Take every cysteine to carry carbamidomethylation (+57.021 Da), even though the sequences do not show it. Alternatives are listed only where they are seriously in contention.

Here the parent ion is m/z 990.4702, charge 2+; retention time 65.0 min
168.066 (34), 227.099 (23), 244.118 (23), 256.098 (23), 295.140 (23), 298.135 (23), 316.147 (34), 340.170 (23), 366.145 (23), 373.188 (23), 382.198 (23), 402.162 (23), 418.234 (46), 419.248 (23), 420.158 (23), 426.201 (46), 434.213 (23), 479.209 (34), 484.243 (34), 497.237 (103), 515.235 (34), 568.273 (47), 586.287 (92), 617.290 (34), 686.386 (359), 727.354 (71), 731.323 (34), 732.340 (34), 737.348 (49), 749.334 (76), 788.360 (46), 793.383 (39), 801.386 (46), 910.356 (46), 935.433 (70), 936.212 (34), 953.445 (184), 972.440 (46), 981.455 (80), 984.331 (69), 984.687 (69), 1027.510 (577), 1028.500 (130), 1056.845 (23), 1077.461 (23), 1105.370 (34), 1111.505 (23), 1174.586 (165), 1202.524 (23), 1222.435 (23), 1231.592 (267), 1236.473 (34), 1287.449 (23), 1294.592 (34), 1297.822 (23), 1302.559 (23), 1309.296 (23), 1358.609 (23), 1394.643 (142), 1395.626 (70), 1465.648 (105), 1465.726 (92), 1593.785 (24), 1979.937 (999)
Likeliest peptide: SIDAGAAYGFPEDPETIAR (very likely)
Modifications: none; Theoretical neutral mass: 1978.9272 Da; Share of listed intensity explained: 66%; Backbone bonds with an ion: 7 of 18; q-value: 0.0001; Neutral mass: 1978.926 Da
Fragment annotation:
- b3-H2O, 298.135
- b3, 316.147
- b5-H2O, 426.201
- b6-H2O, 497.237
- b7-H2O, 568.273
- b7, 586.287
- y6, 686.386
- b8-H2O, 731.323
- b8, 749.334
- b9-H2O, 788.360
- b10-H2O, 935.433
- b10, 953.445
- parent-H2O++, 981.455
- y9, 1027.510
- y10, 1174.586
- y11, 1231.592
- y12, 1394.643
- y15, 1593.785
- parent, 1979.937

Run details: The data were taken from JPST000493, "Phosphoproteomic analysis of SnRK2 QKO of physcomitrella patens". The proteins were cleaved with trypsin. Instrument used: TripleTOF 5600.